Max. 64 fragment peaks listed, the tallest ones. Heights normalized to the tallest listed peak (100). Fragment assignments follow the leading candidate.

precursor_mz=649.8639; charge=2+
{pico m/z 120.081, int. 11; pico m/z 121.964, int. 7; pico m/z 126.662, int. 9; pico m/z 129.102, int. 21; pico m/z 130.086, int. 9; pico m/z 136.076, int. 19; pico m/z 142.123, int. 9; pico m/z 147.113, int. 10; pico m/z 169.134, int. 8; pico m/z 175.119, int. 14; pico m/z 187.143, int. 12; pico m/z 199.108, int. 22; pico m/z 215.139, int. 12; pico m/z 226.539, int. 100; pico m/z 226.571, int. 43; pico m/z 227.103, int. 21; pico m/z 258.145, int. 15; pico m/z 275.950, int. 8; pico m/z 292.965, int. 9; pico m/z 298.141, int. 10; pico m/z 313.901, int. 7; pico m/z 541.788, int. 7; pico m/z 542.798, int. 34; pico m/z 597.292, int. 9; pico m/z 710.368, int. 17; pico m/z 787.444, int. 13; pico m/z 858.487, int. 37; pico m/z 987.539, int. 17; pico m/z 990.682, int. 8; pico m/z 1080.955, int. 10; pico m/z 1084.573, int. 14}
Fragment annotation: 147.113 is y1 | 787.444 is y7 | 858.487 is y8 | 987.539 is y9 | 1084.573 is y10 | 542.798 is y10²⁺ | 215.139 is b2 | 129.102 is y1-H2O | 130.086 is y1-NH3 | 258.145 is y2-H2O | 187.143 is a2 | 298.141 is int(PEA)
Interpretation: LTPEAAEVLVEK
Estimated probability: 0.90
Modified residues: none | Elemental formula: C58H99N13O20 | Explained intensity: 37% | Source protein: DNA replication licensing factor MCM6 (FOMPIDRAFT_149360, S8FBV0) | Observed mass: 1297.713 Da

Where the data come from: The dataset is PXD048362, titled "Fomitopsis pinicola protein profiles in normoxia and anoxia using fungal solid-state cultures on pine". Source species: Fomitopsis pinicola. Proteins were proteolysed with trypsin. The mass spectrometer was Orbitrap Exploris 480.